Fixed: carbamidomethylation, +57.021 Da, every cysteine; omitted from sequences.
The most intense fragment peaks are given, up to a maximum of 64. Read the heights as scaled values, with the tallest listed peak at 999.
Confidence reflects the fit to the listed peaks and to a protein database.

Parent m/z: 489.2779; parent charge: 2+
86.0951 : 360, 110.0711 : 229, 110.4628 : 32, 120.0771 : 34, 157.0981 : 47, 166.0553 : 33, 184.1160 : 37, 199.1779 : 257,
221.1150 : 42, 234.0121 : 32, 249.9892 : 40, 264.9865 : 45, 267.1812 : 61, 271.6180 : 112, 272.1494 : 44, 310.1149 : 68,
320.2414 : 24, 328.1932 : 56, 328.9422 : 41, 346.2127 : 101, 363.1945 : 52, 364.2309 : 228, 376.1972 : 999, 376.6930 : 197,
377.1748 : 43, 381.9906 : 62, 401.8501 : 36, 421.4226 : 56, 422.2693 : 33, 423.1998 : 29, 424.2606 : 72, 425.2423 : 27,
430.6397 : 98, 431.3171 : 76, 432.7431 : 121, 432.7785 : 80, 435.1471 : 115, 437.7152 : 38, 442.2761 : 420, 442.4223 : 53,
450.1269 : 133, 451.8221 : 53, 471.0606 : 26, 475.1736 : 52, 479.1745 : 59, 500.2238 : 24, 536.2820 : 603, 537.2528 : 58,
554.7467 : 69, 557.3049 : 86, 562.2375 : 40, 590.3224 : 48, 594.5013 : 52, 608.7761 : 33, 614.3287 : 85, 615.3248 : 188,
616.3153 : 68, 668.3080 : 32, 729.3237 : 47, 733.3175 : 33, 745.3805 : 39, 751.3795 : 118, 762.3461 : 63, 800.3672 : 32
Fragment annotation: y4+ 442.2761; y5+ +D 557.3049; y6+ +G 614.3287; y7+ +H 751.3795; y7++ 376.1972; y8++ +I 432.7431; b3+ +IIH 364.2309; b5+ +GD 536.2820; y3-NH3+ 328.1932; y4-NH3+ 425.2423; b6-H2O+ 615.3248; a2+ 199.1779; HGD internal 310.1149; IHGD internal 423.1998; imm. L/I 86.0951; imm. H 110.0711
Peptide call: IIHGDPGIR
Posterior probability: 98%
Precursor error: -4.3 ppm; Explained intensity: 59%; Cleavages seen: 5 of 8; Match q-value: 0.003; Source protein: Uncharacterized protein (HFX_0661, I3R2C5); Residues: 5-13; Taxon: Haloferax mediterranei; Cleavage: one end was not made by the enzyme; Residues the ladder does not order: P6-R9

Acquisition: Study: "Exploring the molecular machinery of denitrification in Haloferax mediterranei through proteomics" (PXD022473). In terms of species, the sample is from Haloferax mediterranei ATCC 33500. Recorded for this sample: strain: R-4 (ATCC 33500); material: membrane fraction (detergent micelles); genotype: wild type; treatment: anaerobic with 50 mM nitrate (denitrifying); time: 6 days anaerobic incubation; medium: 20% salt water with 0.5% yeast extract; extract: Triton X-100 solubilised membrane proteins; method: reversed-phase peptide LC, positive ESI QTOF, Auto MS/MS. Proteins were digested with trypsin. The spectra were recorded with CID fragmentation.